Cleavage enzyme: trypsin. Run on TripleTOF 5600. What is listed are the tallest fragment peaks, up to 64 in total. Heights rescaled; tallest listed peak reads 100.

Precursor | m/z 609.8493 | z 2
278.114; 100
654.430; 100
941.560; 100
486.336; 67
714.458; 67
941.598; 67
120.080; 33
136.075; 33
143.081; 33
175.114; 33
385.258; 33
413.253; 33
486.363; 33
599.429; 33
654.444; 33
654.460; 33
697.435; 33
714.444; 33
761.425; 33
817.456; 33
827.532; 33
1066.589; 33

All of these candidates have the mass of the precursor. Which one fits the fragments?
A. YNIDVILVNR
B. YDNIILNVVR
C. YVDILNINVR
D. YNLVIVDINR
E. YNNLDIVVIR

YNNLDIVVIR, choice E.

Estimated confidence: secure, 99%
Fragment assignments: 278.114 (b2), 941.560 (y8), 486.336 (y4), 136.075 (immonium Y), 599.429 (y5), 697.435 (y6-NH3), 714.444 (y6), 827.532 (y7)